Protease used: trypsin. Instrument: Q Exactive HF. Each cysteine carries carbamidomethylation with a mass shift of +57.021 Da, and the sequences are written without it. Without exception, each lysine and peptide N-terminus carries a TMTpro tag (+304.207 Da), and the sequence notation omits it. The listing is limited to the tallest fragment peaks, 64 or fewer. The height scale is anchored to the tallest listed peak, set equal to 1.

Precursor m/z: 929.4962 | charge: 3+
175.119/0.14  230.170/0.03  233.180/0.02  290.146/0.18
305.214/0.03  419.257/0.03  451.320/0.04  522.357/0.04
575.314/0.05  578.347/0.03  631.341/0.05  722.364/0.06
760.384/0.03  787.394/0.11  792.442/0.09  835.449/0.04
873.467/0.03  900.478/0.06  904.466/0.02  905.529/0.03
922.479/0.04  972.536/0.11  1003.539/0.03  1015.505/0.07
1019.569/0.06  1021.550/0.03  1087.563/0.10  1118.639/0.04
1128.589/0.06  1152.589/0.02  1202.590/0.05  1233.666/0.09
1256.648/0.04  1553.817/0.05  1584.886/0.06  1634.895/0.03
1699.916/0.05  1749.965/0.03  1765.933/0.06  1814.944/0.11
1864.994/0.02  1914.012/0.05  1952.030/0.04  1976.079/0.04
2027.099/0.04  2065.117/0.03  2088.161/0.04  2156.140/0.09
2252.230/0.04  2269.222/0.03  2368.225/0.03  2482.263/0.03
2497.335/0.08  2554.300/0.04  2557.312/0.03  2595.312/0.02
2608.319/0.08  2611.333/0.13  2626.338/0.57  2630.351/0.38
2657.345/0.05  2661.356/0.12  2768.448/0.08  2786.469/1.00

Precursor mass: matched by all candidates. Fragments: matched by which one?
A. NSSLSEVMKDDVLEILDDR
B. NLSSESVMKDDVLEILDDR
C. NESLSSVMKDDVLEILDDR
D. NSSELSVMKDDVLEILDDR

Option D.

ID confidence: very high, 99%
Peaks accounted for:
175.119  y1
290.146  y2
305.214  tag ion
419.257  b1
575.314  b3-H2O
631.341  y5
722.364  b4
760.384  y6
835.449  b5
873.467  y7
904.466  b6-H2O
922.479  b6
972.536  y8
1003.539  b7-H2O
1021.550  b7
1087.563  y9
1152.589  b8
1202.590  y10
1584.886  b9
1634.895  y11
1699.916  b10
1765.933  y12
1814.944  b11
1864.994  y13
1914.012  b12
1952.030  y14
2027.099  b13
2065.117  y15
2156.140  b14
2269.222  b15
2368.225  y18
2497.335  b17
2786.469  p